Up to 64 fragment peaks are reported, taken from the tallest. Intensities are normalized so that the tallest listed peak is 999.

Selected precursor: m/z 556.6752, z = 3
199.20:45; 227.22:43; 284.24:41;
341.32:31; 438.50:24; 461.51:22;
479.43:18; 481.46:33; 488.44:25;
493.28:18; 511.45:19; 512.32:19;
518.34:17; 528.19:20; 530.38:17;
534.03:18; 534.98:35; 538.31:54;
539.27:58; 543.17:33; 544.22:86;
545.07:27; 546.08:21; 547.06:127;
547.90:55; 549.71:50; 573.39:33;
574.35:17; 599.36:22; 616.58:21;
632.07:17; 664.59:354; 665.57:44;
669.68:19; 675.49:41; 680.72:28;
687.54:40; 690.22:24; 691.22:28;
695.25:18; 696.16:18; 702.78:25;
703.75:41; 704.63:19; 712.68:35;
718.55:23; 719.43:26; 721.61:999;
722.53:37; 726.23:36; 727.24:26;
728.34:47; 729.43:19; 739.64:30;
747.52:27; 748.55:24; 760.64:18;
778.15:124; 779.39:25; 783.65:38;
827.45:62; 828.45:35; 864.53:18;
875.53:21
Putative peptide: ILNPELLPYNIIKK
Estimated confidence: 0.80
Fragment assignments: a2 199.20, b2 227.22, b3 341.32, y11²⁺ 664.59, y12²⁺ 721.61, y13²⁺ 778.15, y7 875.53

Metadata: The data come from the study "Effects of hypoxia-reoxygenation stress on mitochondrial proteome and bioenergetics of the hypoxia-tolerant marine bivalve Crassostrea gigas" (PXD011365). Sample species: Magallana gigas. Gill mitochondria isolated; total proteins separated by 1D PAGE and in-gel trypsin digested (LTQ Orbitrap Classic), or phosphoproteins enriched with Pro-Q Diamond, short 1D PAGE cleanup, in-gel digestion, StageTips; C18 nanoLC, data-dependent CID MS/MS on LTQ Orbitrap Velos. Experimental condition: material: gill mitochondria; extract: phosphoprotein-enriched mitochondrial proteins. The enzyme used for digestion was trypsin. Fragment tolerance: 0.5 m/z.